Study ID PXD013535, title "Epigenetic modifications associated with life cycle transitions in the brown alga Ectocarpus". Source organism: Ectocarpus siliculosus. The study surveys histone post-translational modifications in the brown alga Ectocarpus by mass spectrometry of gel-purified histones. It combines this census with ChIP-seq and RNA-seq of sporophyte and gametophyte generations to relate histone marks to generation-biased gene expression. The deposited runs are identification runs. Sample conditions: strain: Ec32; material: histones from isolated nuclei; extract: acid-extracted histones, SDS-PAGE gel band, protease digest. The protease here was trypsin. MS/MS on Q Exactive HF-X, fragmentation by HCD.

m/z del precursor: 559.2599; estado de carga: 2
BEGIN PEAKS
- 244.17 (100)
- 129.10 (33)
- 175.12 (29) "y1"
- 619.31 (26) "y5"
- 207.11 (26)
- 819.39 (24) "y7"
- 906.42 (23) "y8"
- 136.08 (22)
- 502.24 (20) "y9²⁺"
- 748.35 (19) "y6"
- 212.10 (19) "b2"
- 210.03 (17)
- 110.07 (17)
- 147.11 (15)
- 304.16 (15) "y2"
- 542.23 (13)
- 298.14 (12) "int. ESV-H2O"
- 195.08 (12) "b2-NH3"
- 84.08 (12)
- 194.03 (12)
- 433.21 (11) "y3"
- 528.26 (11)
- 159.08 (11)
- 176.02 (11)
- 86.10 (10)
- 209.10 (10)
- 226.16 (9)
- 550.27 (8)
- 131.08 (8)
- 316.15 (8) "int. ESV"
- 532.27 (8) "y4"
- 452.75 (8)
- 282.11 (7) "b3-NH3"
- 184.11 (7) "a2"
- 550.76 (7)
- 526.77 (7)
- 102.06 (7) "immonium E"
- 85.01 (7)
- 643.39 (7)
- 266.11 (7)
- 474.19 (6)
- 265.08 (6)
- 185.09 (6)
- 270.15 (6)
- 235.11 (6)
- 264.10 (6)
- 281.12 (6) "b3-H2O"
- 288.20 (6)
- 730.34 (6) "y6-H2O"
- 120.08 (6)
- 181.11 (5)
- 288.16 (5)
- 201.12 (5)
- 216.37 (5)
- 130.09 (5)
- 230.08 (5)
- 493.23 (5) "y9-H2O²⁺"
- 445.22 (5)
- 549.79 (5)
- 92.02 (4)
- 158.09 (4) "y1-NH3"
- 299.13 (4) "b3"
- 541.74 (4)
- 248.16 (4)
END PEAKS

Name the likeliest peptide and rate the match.
NPSAESVEER
Confidence: confident, 99%

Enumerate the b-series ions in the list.
b2 and b3.

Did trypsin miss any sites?
None present.

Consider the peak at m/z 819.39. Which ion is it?
That's y7 at m/z 819.39, in other words the last 7 residues (AESVEER), charge 1+.

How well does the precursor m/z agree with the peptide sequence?
m/z (calc) = 559.2596; error = +0.5 ppm.